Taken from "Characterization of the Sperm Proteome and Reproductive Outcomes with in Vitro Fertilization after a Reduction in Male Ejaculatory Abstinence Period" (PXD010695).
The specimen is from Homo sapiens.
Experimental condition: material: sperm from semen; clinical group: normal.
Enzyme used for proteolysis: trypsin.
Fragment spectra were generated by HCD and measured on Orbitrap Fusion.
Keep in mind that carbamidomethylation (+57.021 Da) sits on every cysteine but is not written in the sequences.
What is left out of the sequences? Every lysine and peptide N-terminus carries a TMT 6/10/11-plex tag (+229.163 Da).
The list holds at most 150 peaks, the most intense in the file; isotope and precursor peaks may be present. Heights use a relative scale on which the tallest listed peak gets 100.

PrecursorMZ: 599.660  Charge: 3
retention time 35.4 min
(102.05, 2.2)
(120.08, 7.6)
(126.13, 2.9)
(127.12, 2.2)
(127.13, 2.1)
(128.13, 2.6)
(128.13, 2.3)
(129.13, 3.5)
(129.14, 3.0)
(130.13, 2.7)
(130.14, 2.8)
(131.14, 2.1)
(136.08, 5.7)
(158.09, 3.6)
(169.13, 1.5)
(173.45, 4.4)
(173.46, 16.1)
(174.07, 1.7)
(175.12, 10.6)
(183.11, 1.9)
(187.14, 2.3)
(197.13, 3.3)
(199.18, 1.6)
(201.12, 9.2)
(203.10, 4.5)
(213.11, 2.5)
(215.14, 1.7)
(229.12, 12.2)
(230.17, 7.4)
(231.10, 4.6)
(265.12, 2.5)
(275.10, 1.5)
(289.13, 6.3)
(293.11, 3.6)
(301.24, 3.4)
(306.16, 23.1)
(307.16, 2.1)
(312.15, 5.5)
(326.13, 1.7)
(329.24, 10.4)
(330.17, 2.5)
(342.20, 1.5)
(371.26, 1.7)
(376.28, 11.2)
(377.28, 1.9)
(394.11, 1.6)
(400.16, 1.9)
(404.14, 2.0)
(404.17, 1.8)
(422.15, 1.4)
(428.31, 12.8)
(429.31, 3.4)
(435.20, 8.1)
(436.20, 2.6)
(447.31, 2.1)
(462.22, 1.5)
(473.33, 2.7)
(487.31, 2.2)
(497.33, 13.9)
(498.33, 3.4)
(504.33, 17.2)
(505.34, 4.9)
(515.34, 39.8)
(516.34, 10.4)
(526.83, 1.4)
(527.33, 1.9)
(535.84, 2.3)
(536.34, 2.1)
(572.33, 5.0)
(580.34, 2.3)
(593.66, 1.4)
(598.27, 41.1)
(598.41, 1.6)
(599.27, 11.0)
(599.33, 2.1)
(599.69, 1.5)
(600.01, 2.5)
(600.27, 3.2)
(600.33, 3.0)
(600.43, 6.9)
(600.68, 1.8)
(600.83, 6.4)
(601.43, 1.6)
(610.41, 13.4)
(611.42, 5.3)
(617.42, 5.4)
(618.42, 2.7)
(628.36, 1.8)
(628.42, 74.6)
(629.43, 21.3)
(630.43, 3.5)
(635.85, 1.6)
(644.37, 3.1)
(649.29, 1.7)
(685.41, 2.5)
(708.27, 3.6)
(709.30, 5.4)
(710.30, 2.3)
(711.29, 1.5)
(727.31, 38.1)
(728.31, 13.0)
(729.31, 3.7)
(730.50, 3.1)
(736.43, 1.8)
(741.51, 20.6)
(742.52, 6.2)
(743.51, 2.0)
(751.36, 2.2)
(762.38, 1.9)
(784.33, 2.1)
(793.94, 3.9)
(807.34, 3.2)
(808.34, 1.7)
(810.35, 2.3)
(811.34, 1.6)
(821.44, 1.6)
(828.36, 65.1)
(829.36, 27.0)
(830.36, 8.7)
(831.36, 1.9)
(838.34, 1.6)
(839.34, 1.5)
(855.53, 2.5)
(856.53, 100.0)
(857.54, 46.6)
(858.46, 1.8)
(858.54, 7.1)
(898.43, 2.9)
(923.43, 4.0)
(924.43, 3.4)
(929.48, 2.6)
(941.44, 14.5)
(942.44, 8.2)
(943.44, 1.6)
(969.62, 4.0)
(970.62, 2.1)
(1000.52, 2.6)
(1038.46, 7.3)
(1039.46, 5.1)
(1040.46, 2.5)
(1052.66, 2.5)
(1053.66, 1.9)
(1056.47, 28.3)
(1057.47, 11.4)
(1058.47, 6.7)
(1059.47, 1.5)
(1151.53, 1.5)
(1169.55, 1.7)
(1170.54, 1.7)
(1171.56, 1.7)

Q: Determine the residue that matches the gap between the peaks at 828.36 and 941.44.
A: Gap 113.08: leucine or isoleucine (L/I), residue mass 113.08.

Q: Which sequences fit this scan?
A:
  VVSLLDLTEYEMR (99%)

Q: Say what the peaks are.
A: 102.05: imm E, 126.13: tag reporter, 127.12: tag reporter, 127.13: tag reporter, 128.13: tag reporter, 128.13: tag reporter, 129.13: tag reporter, 129.14: tag reporter, 130.13: tag reporter, 130.14: tag reporter, 131.14: tag reporter, 136.08: imm Y, 158.09: y1-NH3, 175.12: y1, 183.11: int SL-H2O, 187.14: int LT-CO, 197.13: int LT-H2O, 201.12: int SL, 203.10: int TE-CO, 215.14: int LT, 229.12: int LD, 230.17: whole tag, 231.10: int TE, 265.12: int EY-CO, 275.10: int EY-H2O, 289.13: y2-NH3, 293.11: int EY, 301.24: a1, 306.16: y2, 307.16: y2 isotope, 312.15: int DLT-H2O, 329.24: b1, 330.17: int DLT, 342.20: int LLD, 404.14: int EYE-H2O, 422.15: int EYE, 428.31: b2, 429.31: b2 isotope, 435.20: y3, 436.20: y3 isotope, 462.22: y7-H2O++, 497.33: b3-H2O, 498.33: b3-H2O isotope, 515.34: b3, 516.34: b3 isotope, 593.66: precursor-H2O+++, 600.43: a4, 601.43: a4 isotope, 610.41: b4-H2O, 611.42: b4-H2O isotope, 628.42: b4, 629.43: b4 isotope, 630.43: b4 2nd isotope, 709.30: y5-H2O, 710.30: y5-H2O isotope, 727.31: y5, 728.31: y5 isotope, 729.31: y5 2nd isotope, 741.51: b5, 742.52: b5 isotope, 743.51: b5 2nd isotope, 810.35: y6-H2O, 811.34: y6-H2O isotope, 828.36: y6, 829.36: y6 isotope, 830.36: y6 2nd isotope, 831.36: y6 3rd isotope, 856.53: b6, 857.54: b6 isotope, 858.54: b6 2nd isotope, 923.43: y7-H2O, 924.43: y7-H2O isotope, 941.44: y7, 942.44: y7 isotope, 943.44: y7 2nd isotope, 969.62: b7, 970.62: b7 isotope, 1038.46: y8-H2O, 1039.46: y8-H2O isotope, 1040.46: y8-H2O 2nd isotope, 1052.66: b8-H2O, 1053.66: b8-H2O isotope, 1056.47: y8, 1057.47: y8 isotope, 1058.47: y8 2nd isotope, 1059.47: y8 3rd isotope, 1169.55: y9, 1170.54: y9 isotope

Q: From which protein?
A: Mucosa-associated lymphoid tissue lymphoma translocation protein 1 (MALT1, Q9UDY8), residues 380 to 392.

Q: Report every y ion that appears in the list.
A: y1, y2, y3, y5, y6, y7, y8 and y9.

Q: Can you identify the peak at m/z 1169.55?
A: The ion y9 accounts for m/z 1169.55: the last 9 residues (LDLTEYEMR), charge 1+.

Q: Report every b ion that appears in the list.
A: b1, b2, b3, b4, b5, b6 and b7.